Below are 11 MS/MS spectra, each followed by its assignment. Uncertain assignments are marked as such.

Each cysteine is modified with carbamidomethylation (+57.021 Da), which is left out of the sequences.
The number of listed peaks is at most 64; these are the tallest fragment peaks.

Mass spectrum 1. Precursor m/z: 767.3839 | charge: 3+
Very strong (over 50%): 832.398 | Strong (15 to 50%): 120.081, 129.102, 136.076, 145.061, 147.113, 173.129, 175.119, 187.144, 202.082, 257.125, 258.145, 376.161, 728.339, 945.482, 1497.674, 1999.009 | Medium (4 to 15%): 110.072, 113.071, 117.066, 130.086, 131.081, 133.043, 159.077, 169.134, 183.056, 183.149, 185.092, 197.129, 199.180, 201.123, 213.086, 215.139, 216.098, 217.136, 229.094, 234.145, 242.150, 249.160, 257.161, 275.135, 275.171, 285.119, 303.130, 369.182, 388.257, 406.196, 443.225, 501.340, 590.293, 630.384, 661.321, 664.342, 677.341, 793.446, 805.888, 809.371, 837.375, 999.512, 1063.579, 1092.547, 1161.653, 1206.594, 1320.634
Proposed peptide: SGGTPDRPPNCPSALYELLQK (prob. 99%)
Peak labels:
136.076 imm. Y
129.102 y(1)-H2O
202.082 b(3)
147.113 y(1)
258.145 y(2)-NH3
145.061 b(2)
285.119 b(4)-H2O
303.130 b(4)
999.512 y(17)^2+
793.446 y(6)
130.086 y(1)-NH3
1161.653 y(10)
275.171 y(2)
257.161 y(2)-H2O
275.135 a(4)
388.257 y(3)
406.196 internal LYE
133.043 imm. C(cam)
216.098 internal GGT
630.384 y(5)
501.340 y(4)
677.341 internal PDRPPN
661.321 internal PSALYE
117.066 a(2)

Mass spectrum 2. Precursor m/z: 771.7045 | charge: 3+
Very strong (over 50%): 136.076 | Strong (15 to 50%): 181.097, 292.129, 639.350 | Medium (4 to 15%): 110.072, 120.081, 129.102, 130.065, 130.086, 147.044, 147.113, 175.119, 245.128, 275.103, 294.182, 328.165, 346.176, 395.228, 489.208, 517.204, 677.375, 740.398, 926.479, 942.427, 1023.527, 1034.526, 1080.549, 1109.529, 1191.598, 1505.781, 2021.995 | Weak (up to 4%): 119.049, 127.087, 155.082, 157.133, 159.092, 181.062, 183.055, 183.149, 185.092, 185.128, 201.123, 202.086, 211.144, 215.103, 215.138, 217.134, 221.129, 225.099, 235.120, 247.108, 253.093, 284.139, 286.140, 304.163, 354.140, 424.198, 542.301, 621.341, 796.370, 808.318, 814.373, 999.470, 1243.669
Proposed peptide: YQYTDHPSIQGPWTPFTFK (prob. 99%)
Peak labels:
136.076 imm. Y
639.350 y(5)
292.129 b(2)
110.072 imm. H
1080.549 y(9)
120.081 imm. F
275.103 b(2)-NH3
740.398 y(6)
147.113 y(1)
1505.781 y(13)
294.182 y(2)
395.228 y(3)
129.102 y(1)-H2O
1023.527 y(8)
517.204 internal YTDH
346.176 internal TPF
328.165 internal TPF-H2O
130.086 y(1)-NH3
245.128 internal PF
1191.598 y(10)-NH3
2021.995 y(17)
926.479 y(7)
621.341 y(5)-H2O
185.092 internal PS
808.318 b(6)
354.140 internal TDH
235.120 internal HP
225.099 internal DH-CO
127.087 internal GP-CO
253.093 internal DH
217.134 internal PF-CO
284.139 internal PW
159.092 imm. W
201.123 internal SI
542.301 y(4)
155.082 internal GP

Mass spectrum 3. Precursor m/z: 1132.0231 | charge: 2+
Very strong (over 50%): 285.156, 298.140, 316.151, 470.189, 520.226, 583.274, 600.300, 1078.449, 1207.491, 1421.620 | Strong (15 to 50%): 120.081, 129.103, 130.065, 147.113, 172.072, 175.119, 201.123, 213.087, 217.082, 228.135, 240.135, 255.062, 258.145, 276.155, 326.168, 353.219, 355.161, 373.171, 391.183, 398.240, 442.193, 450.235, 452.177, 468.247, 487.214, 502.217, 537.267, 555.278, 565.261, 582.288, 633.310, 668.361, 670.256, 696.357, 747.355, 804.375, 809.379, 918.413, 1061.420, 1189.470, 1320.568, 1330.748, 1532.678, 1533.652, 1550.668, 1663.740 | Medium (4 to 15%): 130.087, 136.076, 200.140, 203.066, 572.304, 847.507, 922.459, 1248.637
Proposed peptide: DSLGNLIETIECNGNIEDEK (prob. 99%)
Peak labels:
1207.491 y(10)
600.300 b(6)
285.156 internal LGN
583.274 b(6)-NH3
1078.449 y(9)
1421.620 y(12)
520.226 y(4)
470.189 b(5)-NH3
298.140 b(3)-H2O
316.151 b(3)
804.375 y(7)
276.155 y(2)
1550.668 y(13)
391.183 y(3)
1663.740 y(14)
258.145 y(2)-H2O
1189.470 y(10)-H2O
487.214 b(5)
918.413 y(8)
147.113 y(1)
1320.568 y(11)
633.310 y(5)
502.217 y(4)-H2O
398.240 internal LGNL
172.072 internal GN
373.171 b(4)
228.135 internal NL
582.288 b(6)-H2O
696.357 b(7)-NH3
1533.652 y(13)-NH3
129.103 y(1)-H2O
355.161 b(4)-H2O
747.355 y(6)
201.123 internal SL
1061.420 y(9)-NH3
572.304 a(6)
203.066 b(2)
130.087 y(1)-NH3
200.140 internal NL-CO

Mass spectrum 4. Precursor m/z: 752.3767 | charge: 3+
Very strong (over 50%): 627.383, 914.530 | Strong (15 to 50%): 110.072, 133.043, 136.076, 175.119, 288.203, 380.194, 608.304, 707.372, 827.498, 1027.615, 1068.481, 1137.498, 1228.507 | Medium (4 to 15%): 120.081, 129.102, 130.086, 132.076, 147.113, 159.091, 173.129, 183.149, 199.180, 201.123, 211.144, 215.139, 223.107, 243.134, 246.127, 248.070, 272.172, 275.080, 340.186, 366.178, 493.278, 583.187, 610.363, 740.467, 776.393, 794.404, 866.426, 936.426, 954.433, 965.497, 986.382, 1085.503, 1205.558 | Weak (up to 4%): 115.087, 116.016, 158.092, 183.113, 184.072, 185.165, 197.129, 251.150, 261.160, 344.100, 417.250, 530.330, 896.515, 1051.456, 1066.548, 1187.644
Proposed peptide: LEHLDVSCNCISSLPLELR (prob. 99%)
Peak labels:
914.530 y(8)
627.383 y(5)
288.203 y(2)
827.498 y(7)
707.372 b(6)
175.119 y(1)
1027.615 y(9)
1228.507 b(10)
133.043 imm. C(cam)
380.194 b(3)
110.072 imm. H
608.304 b(5)
1068.481 b(9)
794.404 b(7)
740.467 y(6)
275.080 internal CN
776.393 b(7)-H2O
215.139 a(2)
340.186 internal PLE
243.134 b(2)
173.129 internal IS-CO
954.433 b(8)
183.149 internal LP-CO
201.123 internal IS
248.070 internal SC
493.278 b(4)
366.178 internal HLD
211.144 internal LP
936.426 b(8)-H2O
251.150 internal HL
896.515 y(8)-H2O
158.092 y(1)-NH3
183.113 internal IS-H2O
1187.644 y(10)
417.250 y(3)
530.330 y(4)
1051.456 b(9)-NH3

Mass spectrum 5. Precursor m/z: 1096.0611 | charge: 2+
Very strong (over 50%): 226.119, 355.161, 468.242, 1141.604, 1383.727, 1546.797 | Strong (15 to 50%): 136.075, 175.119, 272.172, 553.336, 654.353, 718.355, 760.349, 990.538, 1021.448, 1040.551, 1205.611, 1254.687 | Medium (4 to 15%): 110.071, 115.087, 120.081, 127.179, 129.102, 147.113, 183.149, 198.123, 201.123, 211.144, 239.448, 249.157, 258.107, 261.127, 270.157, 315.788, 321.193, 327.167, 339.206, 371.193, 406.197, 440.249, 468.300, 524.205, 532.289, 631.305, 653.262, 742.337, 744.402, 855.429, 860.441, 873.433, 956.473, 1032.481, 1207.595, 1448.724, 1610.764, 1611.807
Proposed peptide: LPQELYEITCLIGELM[+15.9949]PR (prob. 99%)
Peak labels:
355.161 internal PQE
468.242 b(4)
1546.797 y(13)-CH4SO
1383.727 y(12)-CH4SO
1141.604 y(10)-CH4SO
175.119 y(1)
718.355 y(6)
1254.687 y(11)-CH4SO
1040.551 y(9)-CH4SO
760.349 internal PQELYE
136.075 imm. Y
272.172 y(2)
654.353 y(6)-CH4SO
1205.611 y(10)
211.144 b(2)
1610.764 y(13)
183.149 a(2)
873.433 b(7)
371.193 internal QEL
440.249 a(4)
406.197 internal ELY
631.305 internal PQELY
744.402 b(6)
339.206 b(3)
532.289 y(4)
321.193 b(3)-H2O
855.429 b(7)-H2O

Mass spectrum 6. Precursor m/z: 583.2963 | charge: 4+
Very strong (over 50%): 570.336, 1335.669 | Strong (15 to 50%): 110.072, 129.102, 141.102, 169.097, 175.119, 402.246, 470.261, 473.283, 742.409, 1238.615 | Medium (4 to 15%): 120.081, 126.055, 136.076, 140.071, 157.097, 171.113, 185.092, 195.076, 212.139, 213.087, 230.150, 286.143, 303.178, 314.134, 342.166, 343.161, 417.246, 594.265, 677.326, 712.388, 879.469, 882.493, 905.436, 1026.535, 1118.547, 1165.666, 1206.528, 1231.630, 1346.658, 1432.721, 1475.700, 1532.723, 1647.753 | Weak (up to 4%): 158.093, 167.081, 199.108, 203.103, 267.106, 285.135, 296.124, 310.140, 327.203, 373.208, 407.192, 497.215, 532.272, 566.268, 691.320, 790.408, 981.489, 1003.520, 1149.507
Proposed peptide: DPTKPELAEHIDEDGLPAVGAR (prob. 99%)
Peak labels:
570.336 y(6)
473.283 y(5)
402.246 y(4)
129.102 internal VG-CO
110.072 imm. H
169.097 internal PA
175.119 y(1)
141.102 internal PA-CO
303.178 y(3)
185.092 a(2)
213.087 b(2)
157.097 internal VG
314.134 b(3)
1118.547 b(10)
1647.753 b(15)
230.150 internal TK
677.326 internal PELAEH
195.076 b(2)-H2O
1231.630 b(11)
1532.723 y(15)-NH3
286.143 a(3)
1346.658 b(12)
1475.700 b(13)
212.139 internal TK-H2O
171.113 internal GL
296.124 b(3)-H2O
981.489 b(9)
327.203 internal PTK
158.093 y(1)-NH3
199.108 internal PT

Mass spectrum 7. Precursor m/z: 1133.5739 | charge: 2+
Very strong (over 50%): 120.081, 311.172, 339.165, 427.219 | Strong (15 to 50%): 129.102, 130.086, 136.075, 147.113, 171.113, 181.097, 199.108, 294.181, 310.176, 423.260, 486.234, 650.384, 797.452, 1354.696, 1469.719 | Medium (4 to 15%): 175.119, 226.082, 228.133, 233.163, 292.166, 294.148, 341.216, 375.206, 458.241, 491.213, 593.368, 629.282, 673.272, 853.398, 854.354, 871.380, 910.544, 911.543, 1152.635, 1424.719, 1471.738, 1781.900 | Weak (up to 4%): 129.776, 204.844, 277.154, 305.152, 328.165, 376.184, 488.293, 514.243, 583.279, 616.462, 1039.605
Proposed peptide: [-17.0265]-QNLFPTLDSDNQIFGGILYK (prob. 99%)
Peak labels:
120.081 imm. F
339.165 b(3)
311.172 a(3)
427.219 internal PTLD
310.176 y(2)
797.452 y(7)
650.384 y(6)
423.260 y(3)
181.097 internal PT-H2O
147.113 y(1)
486.234 b(4)
199.108 internal PT
171.113 internal GI
129.102 y(1)-H2O
130.086 y(1)-NH3
136.075 imm. Y
1354.696 y(12)
458.241 a(4)
593.368 y(5)
911.543 y(8) iso1
910.544 y(8)
1152.635 y(10)
228.133 internal NL
226.082 b(2)
341.216 internal GGIL
292.166 y(2)-H2O
583.279 b(5)
277.154 internal LY

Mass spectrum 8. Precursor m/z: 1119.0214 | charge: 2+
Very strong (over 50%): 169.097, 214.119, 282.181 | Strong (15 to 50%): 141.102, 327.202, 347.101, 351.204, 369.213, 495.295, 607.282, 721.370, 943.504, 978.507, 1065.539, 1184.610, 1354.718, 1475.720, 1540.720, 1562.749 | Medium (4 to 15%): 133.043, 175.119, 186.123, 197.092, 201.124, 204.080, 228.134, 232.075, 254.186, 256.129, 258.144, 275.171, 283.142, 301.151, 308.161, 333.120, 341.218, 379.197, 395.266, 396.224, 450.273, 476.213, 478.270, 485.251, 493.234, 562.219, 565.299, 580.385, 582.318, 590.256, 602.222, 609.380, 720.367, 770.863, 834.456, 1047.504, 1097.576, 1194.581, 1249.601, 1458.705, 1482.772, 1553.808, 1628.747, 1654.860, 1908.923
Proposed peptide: CADTATAQGISAM[+15.9949]PTFIFYR (prob. 65%) / LSGCSVSGAECGGRRLSCAPR (prob. 10%)
More than one peptide fits the precursor and some of the fragments.
Peak labels under the best match:
1184.610 y(10)-CH4SO
943.504 y(7)
1354.718 y(12)-CH4SO
347.101 b(3)
232.075 b(2)
1482.772 y(13)-CH4SO
485.251 y(3)
1553.808 y(14)-CH4SO
175.119 y(1)
1654.860 y(15)-CH4SO
204.080 a(2)
602.222 b(6)-H2O
133.043 a(1)
1097.576 y(9)-CH4SO

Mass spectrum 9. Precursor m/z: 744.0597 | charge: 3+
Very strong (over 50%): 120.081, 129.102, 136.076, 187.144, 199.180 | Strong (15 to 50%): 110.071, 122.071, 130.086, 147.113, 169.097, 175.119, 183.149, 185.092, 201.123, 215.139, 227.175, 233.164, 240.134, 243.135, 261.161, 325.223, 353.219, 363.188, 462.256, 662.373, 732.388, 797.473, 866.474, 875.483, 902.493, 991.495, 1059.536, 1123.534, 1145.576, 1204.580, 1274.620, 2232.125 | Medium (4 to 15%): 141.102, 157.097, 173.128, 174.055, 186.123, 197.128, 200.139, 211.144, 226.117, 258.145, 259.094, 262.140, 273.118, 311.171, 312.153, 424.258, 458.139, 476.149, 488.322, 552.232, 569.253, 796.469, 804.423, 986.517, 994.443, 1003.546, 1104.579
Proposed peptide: IIEEAPAAIAKPDVFIEM[+15.9949]EK (prob. 60%)
Peak labels:
199.180 a(2)
120.081 imm. F
129.102 y(1)-H2O
147.113 y(1)
240.134 internal APA
1059.536 y(9)-CH4SO
1123.534 y(9)
227.175 b(2)
130.086 y(1)-NH3
353.219 internal PAAI
311.171 internal APAA
424.258 internal PAAIA
312.153 internal PDV
258.145 y(2)-H2O
552.232 y(4)

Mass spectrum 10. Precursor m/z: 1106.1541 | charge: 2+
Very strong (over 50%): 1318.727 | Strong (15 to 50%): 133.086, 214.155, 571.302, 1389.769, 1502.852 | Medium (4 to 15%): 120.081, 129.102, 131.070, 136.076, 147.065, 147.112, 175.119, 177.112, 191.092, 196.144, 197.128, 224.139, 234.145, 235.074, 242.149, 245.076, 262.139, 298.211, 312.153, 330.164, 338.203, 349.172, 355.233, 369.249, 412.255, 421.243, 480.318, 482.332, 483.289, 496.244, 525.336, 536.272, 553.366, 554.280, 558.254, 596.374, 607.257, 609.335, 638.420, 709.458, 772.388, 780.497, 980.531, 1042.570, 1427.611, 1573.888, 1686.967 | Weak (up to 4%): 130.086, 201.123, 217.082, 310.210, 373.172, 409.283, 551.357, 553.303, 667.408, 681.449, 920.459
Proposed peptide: GVALALLALAPQLPAAAVPPAMR (prob. 90%)
Peak labels:
1318.727 y(13)
571.302 y(5)
1389.769 y(14)
214.155 internal QL-CO
1502.852 y(15)
980.531 y(10)
709.458 b(8)
242.149 internal QL
197.128 internal VP
554.280 y(5)-NH3
1573.888 y(16)
355.233 internal VALA
525.336 b(6)
412.255 b(5)
129.102 a(2)
175.119 y(1)
638.420 b(7)
369.249 internal ALAL
298.211 internal LAL
1686.967 y(17)

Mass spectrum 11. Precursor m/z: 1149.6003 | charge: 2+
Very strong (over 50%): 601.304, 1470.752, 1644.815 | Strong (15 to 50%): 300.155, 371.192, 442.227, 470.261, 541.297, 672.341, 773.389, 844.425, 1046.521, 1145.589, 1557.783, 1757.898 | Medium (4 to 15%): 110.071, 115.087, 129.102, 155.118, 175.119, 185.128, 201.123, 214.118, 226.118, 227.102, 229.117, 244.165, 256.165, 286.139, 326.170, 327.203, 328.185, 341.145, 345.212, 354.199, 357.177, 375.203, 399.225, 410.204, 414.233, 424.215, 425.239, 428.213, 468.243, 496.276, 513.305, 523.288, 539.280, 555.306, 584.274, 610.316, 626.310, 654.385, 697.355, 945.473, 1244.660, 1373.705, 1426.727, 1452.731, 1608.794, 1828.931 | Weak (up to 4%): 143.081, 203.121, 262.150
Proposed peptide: VDLAAALSSPEVVTTATAPGNASR (prob. 99%)
Peak labels:
1470.752 y(15)
601.304 y(6)
1644.815 y(17)
1557.783 y(16)
1046.521 y(11)
371.192 internal DLAA
541.297 b(6)
1145.589 y(12)
300.155 internal DLA
1757.898 y(18)
672.341 y(7)
773.389 y(8)
844.425 y(9)
470.261 b(5)
328.185 b(3)
945.473 y(10)
327.203 internal LAAA
1244.660 y(13)
256.165 internal LAA
399.225 b(4)
425.239 internal PEVV
1828.931 y(19)
214.118 internal AAA
654.385 b(7)
175.119 y(1)
584.274 y(6)-NH3
326.170 internal PEV
185.128 internal LA
226.118 internal APG
1452.731 y(15)-H2O
513.305 a(6)
229.117 internal DL
1373.705 y(14)
201.123 internal LS
227.102 internal PE
523.288 b(6)-H2O
115.087 internal AA-CO
143.081 internal AA
262.150 y(2)

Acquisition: The study covers Spodoptera frugiperda and Trichoplusia ni. For digestion, trypsin was used. Processing: isotope clusters collapsed and converted to charge 1; other peaks left as measured.